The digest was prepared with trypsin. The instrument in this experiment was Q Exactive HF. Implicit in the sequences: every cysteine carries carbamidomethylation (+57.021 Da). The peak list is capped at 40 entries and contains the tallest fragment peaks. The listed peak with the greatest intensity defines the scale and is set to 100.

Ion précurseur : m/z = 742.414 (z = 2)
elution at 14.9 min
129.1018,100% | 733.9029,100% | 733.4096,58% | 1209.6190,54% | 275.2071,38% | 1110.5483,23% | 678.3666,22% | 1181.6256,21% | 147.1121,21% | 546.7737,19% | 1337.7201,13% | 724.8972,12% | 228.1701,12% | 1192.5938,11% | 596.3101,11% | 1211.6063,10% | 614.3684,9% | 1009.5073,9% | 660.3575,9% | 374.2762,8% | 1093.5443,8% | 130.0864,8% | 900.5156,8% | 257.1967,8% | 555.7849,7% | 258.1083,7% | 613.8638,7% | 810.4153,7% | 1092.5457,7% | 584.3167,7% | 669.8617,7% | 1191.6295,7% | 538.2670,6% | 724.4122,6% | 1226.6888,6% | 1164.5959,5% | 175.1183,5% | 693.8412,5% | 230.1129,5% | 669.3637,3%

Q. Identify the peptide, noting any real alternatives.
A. QEIGRPEAGATVKK [confident]

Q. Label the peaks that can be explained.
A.
  129.1018 y1-H2O+
  130.0864 y1-NH3+
  147.1121 y1+
  228.1701 internal VK
  230.1129 a2+
  257.1967 y2-H2O+
  258.1083 b2+
  275.2071 y2+
  374.2762 y3+
  546.7737 b11-H2O++
  555.7849 b11++
  584.3167 b5+
  596.3101 b12-H2O++
  613.8638 y12++
  614.3684 y12++ isotope
  660.3575 b13-H2O++
  669.3637 b13++
  733.4096 precursor-H2O++
  733.9029 precursor-NH3++
  810.4153 b7+
  900.5156 y9+
  1009.5073 b10+
  1092.5457 b11-H2O+
  1093.5443 b11-H2O+ isotope
  1110.5483 b11+
  1181.6256 a12+
  1192.5938 b12-NH3+
  1209.6190 b12+
  1337.7201 b13+

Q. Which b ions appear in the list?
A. b2, b5, b7, b10, b11, b12 and b13.

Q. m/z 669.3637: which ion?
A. The signal at m/z 669.3637 is annotated b13++: the first 13 residues (QEIGRPEAGATVK), charge 2+.

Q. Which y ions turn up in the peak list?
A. y1, y2, y3, y9 and y12.